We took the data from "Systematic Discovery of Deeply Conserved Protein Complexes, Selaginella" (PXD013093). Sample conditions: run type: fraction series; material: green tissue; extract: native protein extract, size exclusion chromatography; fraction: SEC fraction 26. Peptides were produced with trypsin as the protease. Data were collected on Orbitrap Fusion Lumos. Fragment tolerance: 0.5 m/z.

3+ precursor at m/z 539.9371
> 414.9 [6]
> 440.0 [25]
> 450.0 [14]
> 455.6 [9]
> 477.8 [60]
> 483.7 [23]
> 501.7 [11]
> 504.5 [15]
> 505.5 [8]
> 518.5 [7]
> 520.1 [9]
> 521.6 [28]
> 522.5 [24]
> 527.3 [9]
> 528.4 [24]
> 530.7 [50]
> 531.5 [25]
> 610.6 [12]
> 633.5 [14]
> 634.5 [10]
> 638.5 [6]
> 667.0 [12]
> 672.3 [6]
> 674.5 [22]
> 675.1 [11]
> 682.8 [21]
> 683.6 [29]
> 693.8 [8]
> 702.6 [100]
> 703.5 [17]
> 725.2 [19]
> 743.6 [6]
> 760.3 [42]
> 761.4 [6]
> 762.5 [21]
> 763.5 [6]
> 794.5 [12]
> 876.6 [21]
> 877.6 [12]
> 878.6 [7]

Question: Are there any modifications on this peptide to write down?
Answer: No, nothing to report.

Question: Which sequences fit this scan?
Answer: VDAIKDTLENDEQK, 99%

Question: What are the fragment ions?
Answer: 702.6 is y12++, 760.3 is y13++, 633.5 is y5+, 610.6 is y10++, 667.0 is y11++, 527.3 is b5+, 743.6 is b7+, 672.3 is b12++

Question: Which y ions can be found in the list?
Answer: y5, y10, y11, y12 and y13.

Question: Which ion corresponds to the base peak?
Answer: The ion y12++ accounts for m/z 702.6: the last 12 residues (AIKDTLENDEQK), charge 2+.